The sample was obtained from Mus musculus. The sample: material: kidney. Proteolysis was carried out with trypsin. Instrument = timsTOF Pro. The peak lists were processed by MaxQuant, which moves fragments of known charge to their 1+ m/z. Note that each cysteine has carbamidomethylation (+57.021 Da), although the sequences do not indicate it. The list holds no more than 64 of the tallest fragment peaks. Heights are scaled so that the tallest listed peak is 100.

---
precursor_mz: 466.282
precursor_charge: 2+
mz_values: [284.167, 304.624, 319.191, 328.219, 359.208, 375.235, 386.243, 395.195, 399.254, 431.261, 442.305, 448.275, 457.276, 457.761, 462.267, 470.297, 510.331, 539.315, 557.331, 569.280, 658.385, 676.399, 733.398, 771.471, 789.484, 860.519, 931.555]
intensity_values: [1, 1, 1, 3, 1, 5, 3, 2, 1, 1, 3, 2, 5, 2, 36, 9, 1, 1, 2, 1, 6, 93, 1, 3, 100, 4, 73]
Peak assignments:
ion	m/z
y(3)	375.235
y(6)-H2O++	386.243
a(4)	442.305
p-H2O++	457.276
y(4)	462.267
b(4)	470.297
b(5)-H2O	539.315
b(5)	557.331
y(5)-H2O	658.385
y(5)	676.399
y(6)-H2O	771.471
y(6)	789.484
y(7)	860.519
p	931.555
First choice: AAIK(+86.04)SLSR [strong, 90%]
Modifications: hydroxyisobutyrylation on K4
Formula: C40H74N12O13
Theoretical neutral mass: 930.5498 Da
Matched intensity: 95%
Cleavages seen: 5 of 7
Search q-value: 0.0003
Protein: 26S proteasome non-ATPase regulatory subunit 5 (Psmd5, Q8BJY1)
Position in protein: 144-151
Observed mass: 930.549 Da